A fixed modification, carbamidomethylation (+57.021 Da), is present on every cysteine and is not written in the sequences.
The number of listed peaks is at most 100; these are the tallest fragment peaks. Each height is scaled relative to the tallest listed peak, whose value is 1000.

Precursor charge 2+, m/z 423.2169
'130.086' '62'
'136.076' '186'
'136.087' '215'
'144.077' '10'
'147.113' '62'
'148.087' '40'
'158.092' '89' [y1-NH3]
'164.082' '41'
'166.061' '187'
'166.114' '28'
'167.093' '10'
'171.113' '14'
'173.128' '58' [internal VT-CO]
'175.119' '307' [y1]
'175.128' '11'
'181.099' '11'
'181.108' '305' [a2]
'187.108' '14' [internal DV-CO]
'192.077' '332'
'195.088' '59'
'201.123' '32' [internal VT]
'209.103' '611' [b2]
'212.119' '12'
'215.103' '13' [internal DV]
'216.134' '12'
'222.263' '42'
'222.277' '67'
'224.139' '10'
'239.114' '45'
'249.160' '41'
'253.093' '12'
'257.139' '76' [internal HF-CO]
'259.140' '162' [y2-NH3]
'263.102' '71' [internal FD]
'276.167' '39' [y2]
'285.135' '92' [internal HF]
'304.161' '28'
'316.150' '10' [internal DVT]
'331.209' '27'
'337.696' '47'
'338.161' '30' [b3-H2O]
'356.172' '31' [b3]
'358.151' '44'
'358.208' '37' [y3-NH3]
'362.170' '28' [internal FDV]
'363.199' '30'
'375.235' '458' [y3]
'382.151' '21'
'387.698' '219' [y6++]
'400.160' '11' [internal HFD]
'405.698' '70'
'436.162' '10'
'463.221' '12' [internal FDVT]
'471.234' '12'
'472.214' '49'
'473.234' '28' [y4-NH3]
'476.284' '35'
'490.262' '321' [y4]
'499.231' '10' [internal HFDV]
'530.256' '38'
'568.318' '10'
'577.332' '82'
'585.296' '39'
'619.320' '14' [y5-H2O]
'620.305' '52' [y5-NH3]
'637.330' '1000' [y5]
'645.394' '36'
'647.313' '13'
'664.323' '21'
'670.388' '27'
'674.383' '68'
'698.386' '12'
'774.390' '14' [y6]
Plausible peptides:
  AHFDVTR (confidence 99%)
Monoisotopic mass: 844.4192 Da
Error: +0.1 ppm
Backbone bonds with an ion: 6 of 6
Source protein: Alpha-galactosidase (KK1_042402, A0A151R1N2)
Protein positions: 272-278
Observed mass: 844.419 Da
Residues whose order the peaks leave open: none

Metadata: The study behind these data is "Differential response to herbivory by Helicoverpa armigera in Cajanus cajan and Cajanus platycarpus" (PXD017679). This sample is of Cajanus cajan origin. The sample: material: leaf. Proteins were proteolysed with trypsin. Instrument = Q Exactive HF.